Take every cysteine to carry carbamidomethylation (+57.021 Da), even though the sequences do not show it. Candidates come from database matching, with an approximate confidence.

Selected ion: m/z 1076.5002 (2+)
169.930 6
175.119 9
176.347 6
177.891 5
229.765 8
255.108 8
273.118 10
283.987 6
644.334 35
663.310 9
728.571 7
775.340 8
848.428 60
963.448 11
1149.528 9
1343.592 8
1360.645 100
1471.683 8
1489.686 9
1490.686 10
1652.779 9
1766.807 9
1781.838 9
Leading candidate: GSQLNYEPNSVDGFPKEDR
Assignment confidence: very strong, 99%
PTMs: none | Molecular formula: C92H138N26O34 | Bond coverage: 9 of 18 | Protein's organism: Toxoplasma gondii | Residues whose order the peaks leave open: G1-Q3, P8-V11, G13-F14, P15-D18
Interpreted peaks: 175.119 y1 | 255.108 b3-H2O | 273.118 b3 | 644.334 y5 | 663.310 b6 | 848.428 y7 | 963.448 y8 | 1343.592 b13-H2O | 1360.645 y12 | 1471.683 y13-H2O | 1489.686 y13 | 1490.686 y13 isotope | 1652.779 y14 | 1766.807 y15

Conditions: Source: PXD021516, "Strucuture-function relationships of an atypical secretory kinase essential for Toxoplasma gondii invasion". The biological source of the sample is Toxoplasma gondii GT1. Proteins were cut into peptides with trypsin. The experiment used Q Exactive Plus as its mass spectrometer.